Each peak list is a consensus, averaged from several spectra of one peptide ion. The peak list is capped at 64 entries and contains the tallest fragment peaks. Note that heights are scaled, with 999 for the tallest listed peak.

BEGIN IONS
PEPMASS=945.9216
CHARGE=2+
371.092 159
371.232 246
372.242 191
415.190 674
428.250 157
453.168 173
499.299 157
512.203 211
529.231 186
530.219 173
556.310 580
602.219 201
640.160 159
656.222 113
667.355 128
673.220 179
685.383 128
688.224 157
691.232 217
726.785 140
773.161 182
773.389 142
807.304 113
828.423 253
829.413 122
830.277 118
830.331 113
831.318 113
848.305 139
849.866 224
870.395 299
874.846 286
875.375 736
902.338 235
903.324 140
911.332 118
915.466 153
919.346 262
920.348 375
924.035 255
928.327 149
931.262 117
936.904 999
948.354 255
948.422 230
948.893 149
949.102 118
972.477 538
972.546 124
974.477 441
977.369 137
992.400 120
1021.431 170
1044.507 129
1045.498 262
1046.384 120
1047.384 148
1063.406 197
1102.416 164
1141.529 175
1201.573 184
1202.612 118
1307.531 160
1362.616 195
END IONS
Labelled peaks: 371.232: y3 | 428.250: y4 | 499.299: y5 | 556.310: y6 | 828.423: y10 | 915.466: y11 | 972.477: y12 | 1201.573: y15 | 874.846: y20++ | 415.190: b5 | 530.219: b6 | 848.305: b9 | 919.346: b10 | 1063.406: b12 | 667.355: y8-NH3 | 512.203: b6-H2O | 673.220: b7-NH3 | 830.331: b9-H2O | 831.318: b9-NH3 | 902.338: b10-NH3 | 1046.384: b12-NH3 | 1102.416: b13-H2O | 936.904: p-H2O++ | 829.413: y10 iso1 | 1047.384: b12-NH3 iso1
Match: AASGQDC[Carbamidomethyl]GTAGSGSGAGAGPVR
Estimated confidence: 99%
Runners-up: none close
Explained intensity: 46%

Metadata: Sample species: Zea mays. Fragmented using CID.